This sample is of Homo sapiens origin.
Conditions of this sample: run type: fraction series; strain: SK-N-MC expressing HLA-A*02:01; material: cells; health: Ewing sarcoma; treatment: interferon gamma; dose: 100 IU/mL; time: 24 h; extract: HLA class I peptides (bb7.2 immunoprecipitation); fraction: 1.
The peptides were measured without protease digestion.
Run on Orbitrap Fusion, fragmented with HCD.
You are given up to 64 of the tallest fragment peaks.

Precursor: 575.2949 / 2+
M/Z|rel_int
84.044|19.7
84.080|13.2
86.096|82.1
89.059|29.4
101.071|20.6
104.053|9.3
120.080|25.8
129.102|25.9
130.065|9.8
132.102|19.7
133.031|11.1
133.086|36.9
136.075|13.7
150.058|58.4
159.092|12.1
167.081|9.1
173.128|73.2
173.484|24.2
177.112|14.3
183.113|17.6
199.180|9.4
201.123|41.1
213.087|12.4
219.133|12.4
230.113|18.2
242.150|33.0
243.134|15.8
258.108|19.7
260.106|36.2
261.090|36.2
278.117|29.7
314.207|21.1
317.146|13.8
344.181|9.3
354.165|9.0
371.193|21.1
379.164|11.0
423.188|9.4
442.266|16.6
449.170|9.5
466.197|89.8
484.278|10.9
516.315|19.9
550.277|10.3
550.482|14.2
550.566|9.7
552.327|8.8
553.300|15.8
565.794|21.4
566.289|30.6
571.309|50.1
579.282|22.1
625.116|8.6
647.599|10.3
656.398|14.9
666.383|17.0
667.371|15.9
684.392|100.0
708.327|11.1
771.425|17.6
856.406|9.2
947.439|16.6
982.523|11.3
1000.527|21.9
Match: SLLQEISTQM (very strong)
Molecular formula: C48H84N12O18S
Calculated monoisotopic mass: 1148.5747 Da
Intensity explained: 70%
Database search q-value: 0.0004
Organism: Homo sapiens
Peak identities:
684.392 → b6
466.197 → y4
86.096 → imm. L/I
173.128 → a2
150.058 → y1
571.309 → b5
201.123 → b2
260.106 → y2-H2O
261.090 → y2-NH3
242.150 → internal LQ
566.289 → precursor-H2O²⁺
278.117 → y2
579.282 → y5
1000.527 → b9
371.193 → internal LQE
314.207 → b3
101.071 → imm. Q
84.044 → imm. E-H2O
258.108 → internal QE
230.113 → internal TQ
771.425 → b7
183.113 → b2-H2O
666.383 → b6-H2O
442.266 → b4
667.371 → b6-NH3
243.134 → internal EI
553.300 → b5-H2O
656.398 → a6
317.146 → internal STQ
982.523 → b9-H2O
708.327 → y6
379.164 → y3
484.278 → internal LLQE
449.170 → y4-NH3
104.053 → imm. M